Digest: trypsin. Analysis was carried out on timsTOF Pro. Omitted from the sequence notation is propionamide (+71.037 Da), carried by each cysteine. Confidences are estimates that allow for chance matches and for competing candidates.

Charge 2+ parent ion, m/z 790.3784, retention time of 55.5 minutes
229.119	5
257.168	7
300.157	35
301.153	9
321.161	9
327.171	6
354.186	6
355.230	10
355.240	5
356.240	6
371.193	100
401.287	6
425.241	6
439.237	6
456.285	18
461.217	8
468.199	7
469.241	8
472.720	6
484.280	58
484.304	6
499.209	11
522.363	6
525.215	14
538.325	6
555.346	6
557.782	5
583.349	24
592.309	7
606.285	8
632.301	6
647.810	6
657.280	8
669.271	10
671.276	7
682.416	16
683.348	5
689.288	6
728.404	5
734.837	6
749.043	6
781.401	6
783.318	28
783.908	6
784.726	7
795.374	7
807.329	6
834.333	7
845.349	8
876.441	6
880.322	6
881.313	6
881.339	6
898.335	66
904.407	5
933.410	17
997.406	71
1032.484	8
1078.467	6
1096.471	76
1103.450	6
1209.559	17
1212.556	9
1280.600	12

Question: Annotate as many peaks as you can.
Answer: 321.161 -> y2 | 468.199 -> y3 | 525.215 -> y4 | 669.271 -> y6 | 783.318 -> y7 | 898.335 -> y8 | 997.406 -> y9 | 499.209 -> y9++ | 1096.471 -> y10 | 1209.559 -> y11 | 1280.600 -> y12 | 229.119 -> b2 | 300.157 -> b3 | 371.193 -> b4 | 484.280 -> b5 | 583.349 -> b6 | 682.416 -> b7 | 461.217 -> y4-CH4SO | 880.322 -> y8-H2O | 881.313 -> y8-NH3 | 933.410 -> y9-CH4SO | 1032.484 -> y10-CH4SO | 1078.467 -> y10-H2O | 632.301 -> y12-NH3++ | 456.285 -> a5

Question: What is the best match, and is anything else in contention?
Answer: DIAALVVDNGSGM(ox)CK [99%]